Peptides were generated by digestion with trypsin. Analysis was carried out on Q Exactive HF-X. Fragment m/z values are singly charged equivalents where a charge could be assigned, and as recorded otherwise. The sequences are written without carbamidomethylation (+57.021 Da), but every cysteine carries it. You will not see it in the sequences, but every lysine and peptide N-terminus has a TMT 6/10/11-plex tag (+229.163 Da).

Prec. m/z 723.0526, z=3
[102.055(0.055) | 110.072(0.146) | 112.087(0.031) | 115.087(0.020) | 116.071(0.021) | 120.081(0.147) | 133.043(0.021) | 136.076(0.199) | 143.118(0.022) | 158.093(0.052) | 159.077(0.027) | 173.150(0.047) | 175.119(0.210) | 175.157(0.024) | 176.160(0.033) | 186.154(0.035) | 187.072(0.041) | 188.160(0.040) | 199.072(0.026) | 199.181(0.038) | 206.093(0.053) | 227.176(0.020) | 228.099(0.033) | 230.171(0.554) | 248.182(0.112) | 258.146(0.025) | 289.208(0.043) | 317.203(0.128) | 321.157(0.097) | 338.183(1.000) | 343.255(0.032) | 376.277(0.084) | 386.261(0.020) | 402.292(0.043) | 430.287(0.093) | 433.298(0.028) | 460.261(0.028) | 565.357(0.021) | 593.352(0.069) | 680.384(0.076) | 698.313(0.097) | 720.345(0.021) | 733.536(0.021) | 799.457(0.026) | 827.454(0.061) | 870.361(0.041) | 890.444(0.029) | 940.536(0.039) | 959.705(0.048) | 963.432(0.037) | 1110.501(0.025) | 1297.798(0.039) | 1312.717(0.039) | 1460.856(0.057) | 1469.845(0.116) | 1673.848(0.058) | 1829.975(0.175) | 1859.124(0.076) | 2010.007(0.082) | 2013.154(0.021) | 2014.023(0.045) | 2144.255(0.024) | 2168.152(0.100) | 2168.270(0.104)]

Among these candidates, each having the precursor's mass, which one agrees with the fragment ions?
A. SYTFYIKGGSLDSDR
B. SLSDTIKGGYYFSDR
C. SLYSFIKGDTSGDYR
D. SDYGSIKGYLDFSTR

Answer: C
How many b and y ions does each candidate match? 2 for A, 3 for B, 13 for C and 2 for D.

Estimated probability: 99%
Fragment annotation:
y1 175.12
y2 338.18
y6 698.31
y8 870.36
b1 317.20
b2 430.29
b3 593.35
b4 680.38
b5 827.45
b6 940.54
b7 1297.80
b9 1469.85
b13 1829.98
y1-NH3 158.09
y2-NH3 321.16
a1 289.21
a2 402.29
a3 565.36
a5 799.46
R-NH3 immonium 112.09
F immonium 120.08
Y immonium 136.08
cleaved tag 230.17